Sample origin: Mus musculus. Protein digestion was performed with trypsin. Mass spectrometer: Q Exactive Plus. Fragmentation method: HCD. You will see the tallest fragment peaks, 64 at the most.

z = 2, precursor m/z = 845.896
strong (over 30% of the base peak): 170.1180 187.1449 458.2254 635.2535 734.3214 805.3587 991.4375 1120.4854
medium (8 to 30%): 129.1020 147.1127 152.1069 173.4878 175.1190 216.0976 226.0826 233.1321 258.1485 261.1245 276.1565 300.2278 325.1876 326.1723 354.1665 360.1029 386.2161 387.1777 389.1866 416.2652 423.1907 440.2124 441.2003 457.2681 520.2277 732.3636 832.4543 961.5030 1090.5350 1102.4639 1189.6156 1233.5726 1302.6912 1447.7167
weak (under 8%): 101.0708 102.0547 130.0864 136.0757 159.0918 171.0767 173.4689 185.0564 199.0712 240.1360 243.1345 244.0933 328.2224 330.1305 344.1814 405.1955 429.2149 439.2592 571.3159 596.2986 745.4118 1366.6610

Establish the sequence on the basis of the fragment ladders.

Neutral precursor mass: 1689.777 Da, from m/z 845.896 at charge 2+.

y series, read from the C-terminus, starting from water plus a proton (19.018):
y1 147.1127: +128.0949 = K
y2 276.1565: +129.0438 = E
y3 405.1955: +129.0390 = E
y4 520.2277: +115.0322 = D
y5 635.2535: +115.0258 = D
y6 734.3214: +99.0679 = V
y7 805.3587: +71.0373 = A
y8 991.4375: +186.0788 = W
y9 1120.4854: +129.0479 = E
y10 1233.5726: +113.0872 = L/I
y? 1447.7167: +214.1441 = a mass that would fit L/I + T
Beyond the last y ion, up to the whole peptide (MH+): 243.07 = a mass that would fit D + Q, or E + N

b series read N-terminus first; origin at a proton (1.007):
b2 244.0933: +243.0860 = a mass that would fit D + Q, or E + N, or G + W
b? 458.2254: +214.1321 = a mass that would fit L/I + T
b? 571.3159: +113.0905 = L/I

The steps fix (243.0860 Da)(214.1321 Da)LEWAVDDEEK, where a mass stands for residues that they leave open. Any L could be I.

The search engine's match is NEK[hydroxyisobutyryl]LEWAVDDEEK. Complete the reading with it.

243.0860 = NE (calculated 243.086)
214.1321 = K[hydroxyisobutyryl] (calculated 214.132)
The whole peptide comes to 1689.773 Da, against 1689.777 measured.

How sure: 90%
Labelled peaks: y1 147.1127, y2 276.1565, y3 405.1955, y4 520.2277, y5 635.2535, y6 734.3214, y7 805.3587, y8 991.4375, y9 1120.4854, y10 1233.5726, y11 1447.7167, b2 244.0933, b3 458.2254, b4 571.3159, y1-H2O 129.1020, y1-NH3 130.0864, y2-H2O 258.1485, y9-H2O 1102.4639, b2-H2O 226.0826, b3-H2O 440.2124, b3-NH3 441.2003, a2 216.0976, internal-LE 243.1345, internal-K[hydroxyisobutyryl]L-CO 300.2278, internal-EK[hydroxyisobutyryl]-H2O 326.1723, internal-K[hydroxyisobutyryl]L 328.2224, internal-VDD 330.1305, internal-EK[hydroxyisobutyryl] 344.1814, internal-DDE 360.1029, internal-LEW 429.2149, internal-EK[hydroxyisobutyryl]L-H2O 439.2592, internal-EK[hydroxyisobutyryl]L 457.2681, imm E 102.0547, imm W 159.0918